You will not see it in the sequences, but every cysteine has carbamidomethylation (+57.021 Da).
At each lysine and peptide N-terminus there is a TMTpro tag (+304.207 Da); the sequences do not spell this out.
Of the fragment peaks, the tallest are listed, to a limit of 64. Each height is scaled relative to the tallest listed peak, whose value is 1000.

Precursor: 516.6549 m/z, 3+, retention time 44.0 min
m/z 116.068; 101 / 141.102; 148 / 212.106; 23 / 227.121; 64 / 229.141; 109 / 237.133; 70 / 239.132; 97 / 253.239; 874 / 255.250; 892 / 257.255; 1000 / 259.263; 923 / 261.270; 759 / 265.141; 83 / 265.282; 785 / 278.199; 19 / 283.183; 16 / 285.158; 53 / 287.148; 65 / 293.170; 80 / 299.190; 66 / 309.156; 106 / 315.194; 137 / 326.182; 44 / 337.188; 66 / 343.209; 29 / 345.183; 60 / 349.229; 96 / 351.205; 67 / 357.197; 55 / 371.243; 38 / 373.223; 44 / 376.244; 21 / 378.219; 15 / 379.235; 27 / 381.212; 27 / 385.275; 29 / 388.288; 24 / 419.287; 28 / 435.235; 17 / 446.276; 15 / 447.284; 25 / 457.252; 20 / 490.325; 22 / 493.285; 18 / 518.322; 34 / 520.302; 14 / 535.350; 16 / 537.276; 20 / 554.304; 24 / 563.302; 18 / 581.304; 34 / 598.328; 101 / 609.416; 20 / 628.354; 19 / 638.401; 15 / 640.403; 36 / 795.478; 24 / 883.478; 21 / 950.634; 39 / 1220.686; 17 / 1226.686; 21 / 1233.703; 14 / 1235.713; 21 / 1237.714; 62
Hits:
1. AAAKPGTPAR, 0.90
Formula: C56[13C]14H120N16[15N]4O18; Matched intensity: 5%; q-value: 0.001; Precursor neutral mass: 1546.943 Da
Peaks accounted for: y3 (343.209) | y6 (598.328) | b2 (447.284) | b3 (518.322) | b4 (950.634) | y3-17 (326.182) | y6-17 (581.304) | a2 (419.287) | a3 (490.325)

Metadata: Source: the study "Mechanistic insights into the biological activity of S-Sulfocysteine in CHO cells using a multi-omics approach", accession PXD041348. The specimen is from Cricetulus griseus. The sample: run type: fraction series; strain: CHO-K1 GS; material: cells; extract: tryptic peptides, high pH reversed-phase fraction; fraction: fraction 4. Proteins were proteolysed with trypsin. The peptides were measured on timsTOF Pro.